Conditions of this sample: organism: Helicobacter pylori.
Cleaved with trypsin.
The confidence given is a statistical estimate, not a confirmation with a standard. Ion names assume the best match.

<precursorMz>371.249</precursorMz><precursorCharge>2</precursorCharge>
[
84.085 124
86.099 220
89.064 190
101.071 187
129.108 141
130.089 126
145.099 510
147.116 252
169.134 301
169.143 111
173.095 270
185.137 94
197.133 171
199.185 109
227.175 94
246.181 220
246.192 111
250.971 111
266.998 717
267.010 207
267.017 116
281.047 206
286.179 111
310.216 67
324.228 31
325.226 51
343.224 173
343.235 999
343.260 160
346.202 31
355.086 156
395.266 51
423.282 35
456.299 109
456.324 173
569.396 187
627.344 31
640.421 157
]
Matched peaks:
- y(1), 147.116
- y(2), 246.181
- y(3), 343.235
- y(4), 456.324
- y(5), 569.396
- b(2), 173.095
- b(3), 286.179
- y(1)-NH3, 130.089
- y(3)-H2O, 325.226
- a(2), 145.099
- int IPV, 310.216
- int LIP, 324.228
- int ALIP, 395.266
- imm L/I, 86.099
Plausible peptides:
* TALIPVK (confidence 95%)
Mods: none | Elemental formula: C35H64N8O9 | Monoisotopic mass: 740.4796 Da | Share of listed intensity explained: 46% | Cleavages seen: 5 of 6 | Residues whose order the peaks leave open: T1-A2